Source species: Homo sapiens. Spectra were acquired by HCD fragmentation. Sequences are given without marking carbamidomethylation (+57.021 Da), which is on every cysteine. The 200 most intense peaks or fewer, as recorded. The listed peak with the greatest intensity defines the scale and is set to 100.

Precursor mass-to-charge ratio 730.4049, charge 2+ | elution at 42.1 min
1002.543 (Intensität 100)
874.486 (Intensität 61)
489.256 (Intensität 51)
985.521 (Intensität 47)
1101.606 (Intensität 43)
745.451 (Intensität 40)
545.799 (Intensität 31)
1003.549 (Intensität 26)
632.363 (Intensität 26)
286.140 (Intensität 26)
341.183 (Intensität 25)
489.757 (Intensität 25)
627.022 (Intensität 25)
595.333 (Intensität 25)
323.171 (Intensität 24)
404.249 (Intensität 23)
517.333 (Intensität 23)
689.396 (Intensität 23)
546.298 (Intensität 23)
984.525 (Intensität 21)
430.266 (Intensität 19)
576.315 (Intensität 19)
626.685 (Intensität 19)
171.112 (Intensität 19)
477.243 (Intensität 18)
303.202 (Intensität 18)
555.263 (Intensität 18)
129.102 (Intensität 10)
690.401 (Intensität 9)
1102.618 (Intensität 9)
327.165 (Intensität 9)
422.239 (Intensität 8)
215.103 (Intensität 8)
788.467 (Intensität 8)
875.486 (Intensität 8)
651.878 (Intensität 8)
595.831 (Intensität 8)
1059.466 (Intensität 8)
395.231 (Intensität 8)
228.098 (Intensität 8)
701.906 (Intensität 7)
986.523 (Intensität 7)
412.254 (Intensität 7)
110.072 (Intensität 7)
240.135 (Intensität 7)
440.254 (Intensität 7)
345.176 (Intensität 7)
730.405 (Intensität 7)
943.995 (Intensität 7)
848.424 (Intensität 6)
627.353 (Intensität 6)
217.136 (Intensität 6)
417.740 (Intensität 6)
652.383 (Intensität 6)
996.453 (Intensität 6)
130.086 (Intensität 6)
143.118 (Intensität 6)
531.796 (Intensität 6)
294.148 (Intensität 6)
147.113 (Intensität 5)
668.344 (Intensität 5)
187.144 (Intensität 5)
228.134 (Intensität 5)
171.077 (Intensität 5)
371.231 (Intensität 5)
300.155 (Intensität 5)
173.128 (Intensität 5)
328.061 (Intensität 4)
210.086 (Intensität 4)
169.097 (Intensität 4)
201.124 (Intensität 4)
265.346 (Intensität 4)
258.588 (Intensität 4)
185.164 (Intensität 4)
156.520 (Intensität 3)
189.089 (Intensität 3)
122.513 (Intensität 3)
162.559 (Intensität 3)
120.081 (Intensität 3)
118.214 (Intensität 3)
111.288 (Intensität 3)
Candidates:
* LGSTVQEIDLTGVK (0.99)
Modifications: none
Error: +1.6 ppm
Explained intensity: 50%
Bonds covered: 10 of 13
Species: Homo sapiens
Precursor neutral mass: 1458.795 Da
Matched peaks:
y1-H2O	129.102
y1-NH3	130.086
a2	143.118
y1	147.113
b2	171.112
int(TV-CO)	173.128
int(TV)	201.124
int(VQ)	228.134
b3-H2O	240.135
y3	303.202
b4-H2O	341.183
int(GSTV)	345.176
int(LTGV)	371.231
y4	404.249
b5-H2O	440.254
y5	517.333
y6	632.363
precursor++	730.405
y7	745.451
y8	874.486
y8 isotope	875.486
y9-H2O	984.525
y9-NH3	985.521
y9-NH3 isotope	986.523
y9	1002.543
y9 isotope	1003.549
y10	1101.606
y10 isotope	1102.618